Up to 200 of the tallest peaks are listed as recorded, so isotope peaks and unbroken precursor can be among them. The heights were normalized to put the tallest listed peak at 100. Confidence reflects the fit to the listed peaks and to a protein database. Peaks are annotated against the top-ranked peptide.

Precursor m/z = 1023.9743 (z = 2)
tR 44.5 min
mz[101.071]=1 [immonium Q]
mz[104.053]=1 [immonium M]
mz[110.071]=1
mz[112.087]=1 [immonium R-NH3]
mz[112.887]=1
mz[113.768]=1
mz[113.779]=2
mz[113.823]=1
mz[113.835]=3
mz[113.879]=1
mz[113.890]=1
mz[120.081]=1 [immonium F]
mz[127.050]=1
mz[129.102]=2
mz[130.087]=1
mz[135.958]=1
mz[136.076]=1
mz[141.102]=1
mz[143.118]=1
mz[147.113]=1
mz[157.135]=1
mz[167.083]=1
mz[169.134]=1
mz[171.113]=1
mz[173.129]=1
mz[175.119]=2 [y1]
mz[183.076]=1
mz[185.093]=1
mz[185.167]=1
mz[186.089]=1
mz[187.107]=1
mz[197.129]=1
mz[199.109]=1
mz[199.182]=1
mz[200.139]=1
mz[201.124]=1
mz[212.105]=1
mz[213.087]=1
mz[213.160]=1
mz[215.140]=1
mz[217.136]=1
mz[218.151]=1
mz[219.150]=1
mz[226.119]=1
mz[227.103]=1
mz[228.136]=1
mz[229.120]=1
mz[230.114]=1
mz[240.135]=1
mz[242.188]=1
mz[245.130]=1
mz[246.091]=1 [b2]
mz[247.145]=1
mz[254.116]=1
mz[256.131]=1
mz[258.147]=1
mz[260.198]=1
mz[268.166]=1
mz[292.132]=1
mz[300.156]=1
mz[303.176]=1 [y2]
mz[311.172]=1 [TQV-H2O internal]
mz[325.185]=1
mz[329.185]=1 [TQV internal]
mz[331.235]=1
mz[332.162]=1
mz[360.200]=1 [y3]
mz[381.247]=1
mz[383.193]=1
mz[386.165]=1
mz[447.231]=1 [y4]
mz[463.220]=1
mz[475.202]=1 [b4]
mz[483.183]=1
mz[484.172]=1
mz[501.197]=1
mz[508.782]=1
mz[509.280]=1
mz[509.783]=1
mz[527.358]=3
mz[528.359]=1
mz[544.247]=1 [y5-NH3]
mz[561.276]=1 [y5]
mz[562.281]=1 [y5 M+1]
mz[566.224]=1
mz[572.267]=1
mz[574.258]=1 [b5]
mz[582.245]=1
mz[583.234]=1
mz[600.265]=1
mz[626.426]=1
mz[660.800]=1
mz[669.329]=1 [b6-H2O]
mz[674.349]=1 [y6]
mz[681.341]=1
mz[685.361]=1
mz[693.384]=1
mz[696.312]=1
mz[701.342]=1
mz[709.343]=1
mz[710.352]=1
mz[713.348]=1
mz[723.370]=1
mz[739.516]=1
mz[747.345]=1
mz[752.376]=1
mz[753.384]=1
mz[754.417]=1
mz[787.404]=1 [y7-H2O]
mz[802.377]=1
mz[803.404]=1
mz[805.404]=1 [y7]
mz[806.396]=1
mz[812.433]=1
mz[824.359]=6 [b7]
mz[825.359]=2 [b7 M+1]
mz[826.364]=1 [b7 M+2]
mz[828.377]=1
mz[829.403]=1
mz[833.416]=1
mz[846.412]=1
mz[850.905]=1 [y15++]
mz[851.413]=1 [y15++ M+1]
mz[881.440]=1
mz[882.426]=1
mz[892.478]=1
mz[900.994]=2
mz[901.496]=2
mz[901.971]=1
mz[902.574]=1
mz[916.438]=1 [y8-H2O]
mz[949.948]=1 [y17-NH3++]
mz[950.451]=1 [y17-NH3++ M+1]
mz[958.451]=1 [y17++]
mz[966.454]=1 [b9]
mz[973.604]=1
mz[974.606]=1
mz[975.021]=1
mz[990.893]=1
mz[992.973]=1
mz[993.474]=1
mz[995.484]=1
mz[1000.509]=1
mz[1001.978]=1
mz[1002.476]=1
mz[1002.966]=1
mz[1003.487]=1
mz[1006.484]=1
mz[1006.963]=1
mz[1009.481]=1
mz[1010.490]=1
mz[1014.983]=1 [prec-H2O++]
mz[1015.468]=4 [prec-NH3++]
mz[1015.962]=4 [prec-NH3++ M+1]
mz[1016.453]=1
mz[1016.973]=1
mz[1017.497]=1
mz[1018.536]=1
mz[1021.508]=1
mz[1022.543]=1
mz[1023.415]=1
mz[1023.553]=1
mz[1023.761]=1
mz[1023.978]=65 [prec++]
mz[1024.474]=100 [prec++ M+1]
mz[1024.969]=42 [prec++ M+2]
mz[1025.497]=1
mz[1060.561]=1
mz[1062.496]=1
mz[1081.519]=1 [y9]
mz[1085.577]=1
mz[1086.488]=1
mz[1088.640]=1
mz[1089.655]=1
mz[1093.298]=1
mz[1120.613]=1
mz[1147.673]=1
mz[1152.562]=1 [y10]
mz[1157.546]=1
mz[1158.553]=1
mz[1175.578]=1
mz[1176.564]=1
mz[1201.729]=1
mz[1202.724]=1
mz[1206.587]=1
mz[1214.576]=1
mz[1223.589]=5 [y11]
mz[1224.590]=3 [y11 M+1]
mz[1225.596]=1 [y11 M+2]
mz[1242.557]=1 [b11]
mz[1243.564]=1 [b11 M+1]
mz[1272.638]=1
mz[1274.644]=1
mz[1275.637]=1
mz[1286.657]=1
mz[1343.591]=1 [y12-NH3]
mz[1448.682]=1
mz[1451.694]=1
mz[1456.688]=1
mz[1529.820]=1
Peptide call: MNTQVIDAAFEMINSGQR and a sodium ion in place of a proton (+21.982 Da), position not fixed by the fragments
How sure: 0.75
Alternative assignments: MNTQVLDAAFEMINSGQR, carrying a sodium ion in place of a proton (+21.982 Da) at an undetermined site (prob. 0.15)
Mass alone cannot separate the I and L versions.
Measured neutral mass: 2045.934 Da

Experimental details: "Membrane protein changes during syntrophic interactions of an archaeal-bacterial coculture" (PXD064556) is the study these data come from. Species in the dataset: Nitratidesulfovibrio vulgaris str. Hildenborough and Methanococcus maripaludis S2. The sample: treatment: monoculture; material: whole cells; medium: CCMA medium, anaerobic, 37 °C; time: stationary phase. enzyme=trypsin. Peptides were fragmented with HCD and the spectra were recorded on Orbitrap Exploris 480.